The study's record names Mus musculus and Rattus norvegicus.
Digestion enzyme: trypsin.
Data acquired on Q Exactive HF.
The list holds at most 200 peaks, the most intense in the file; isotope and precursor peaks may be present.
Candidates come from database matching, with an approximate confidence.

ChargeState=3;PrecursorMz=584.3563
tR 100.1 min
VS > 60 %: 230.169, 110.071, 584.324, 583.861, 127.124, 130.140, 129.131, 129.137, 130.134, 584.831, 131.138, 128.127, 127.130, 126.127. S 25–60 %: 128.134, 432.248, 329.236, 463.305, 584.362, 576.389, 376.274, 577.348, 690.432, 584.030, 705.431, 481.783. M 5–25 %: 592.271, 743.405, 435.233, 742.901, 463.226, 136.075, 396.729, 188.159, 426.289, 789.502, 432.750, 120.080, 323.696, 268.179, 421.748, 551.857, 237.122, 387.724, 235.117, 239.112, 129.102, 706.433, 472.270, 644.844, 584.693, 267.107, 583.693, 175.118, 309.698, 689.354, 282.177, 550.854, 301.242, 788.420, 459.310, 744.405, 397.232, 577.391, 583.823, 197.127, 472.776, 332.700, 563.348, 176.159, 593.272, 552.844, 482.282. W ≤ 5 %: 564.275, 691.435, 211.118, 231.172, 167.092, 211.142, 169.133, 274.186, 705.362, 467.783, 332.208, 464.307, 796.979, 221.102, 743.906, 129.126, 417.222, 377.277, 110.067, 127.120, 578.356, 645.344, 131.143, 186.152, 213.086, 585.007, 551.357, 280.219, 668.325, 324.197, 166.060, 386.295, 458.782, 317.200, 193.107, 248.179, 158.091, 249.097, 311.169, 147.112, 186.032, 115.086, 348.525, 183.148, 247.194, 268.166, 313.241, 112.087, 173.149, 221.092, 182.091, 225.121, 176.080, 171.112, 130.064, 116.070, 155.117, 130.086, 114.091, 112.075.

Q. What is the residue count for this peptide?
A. Residue count: 12.

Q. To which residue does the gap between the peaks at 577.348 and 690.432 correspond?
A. The residue mass of leucine or isoleucine (L/I) is 113.084, which matches the gap of 113.084.

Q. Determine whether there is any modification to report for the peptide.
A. Yes. To report: a TMT 6/10/11-plex tag on the N-terminus and a TMT 6/10/11-plex tag on K12.

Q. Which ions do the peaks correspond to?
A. 110.07: imm. H, 126.13: reporter, 127.12: reporter, 127.12: reporter, 127.13: reporter, 128.13: reporter, 128.13: reporter, 129.13: reporter, 129.13: reporter, 129.14: reporter, 130.13: reporter, 130.14: reporter, 131.14: reporter, 131.14: reporter, 171.11: internal-AV, 211.12: internal-HT-CO, 221.10: internal-HT-H2O, 230.17: cleaved tag, 231.17: cleaved tag isotope, 235.12: internal-PH, 239.11: internal-HT, 282.18: b3++, 301.24: a1, 323.70: b4-H2O++, 324.20: b4-H2O++ isotope, 329.24: b1, 332.70: b4++, 376.27: y1, 377.28: y1 isotope, 387.72: b5-H2O++, 396.73: b5++, 397.23: b5++ isotope, 426.29: b2, 432.25: b6++, 432.75: b6++ isotope, 463.31: y2, 464.31: y2 isotope, 481.78: b7++, 482.28: b7++ isotope, 563.35: b3, 577.35: y3, 578.36: y3 isotope, 690.43: y4, 691.44: y4 isotope, 789.50: y5

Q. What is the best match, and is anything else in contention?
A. (+229.16)-VPHTQAVVLNSK(+229.16)
How sure: 99%

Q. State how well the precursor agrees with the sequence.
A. Since the calculated m/z is 584.3575, the error works out to -2.1 ppm.

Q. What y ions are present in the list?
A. y1, y2, y3, y4 and y5.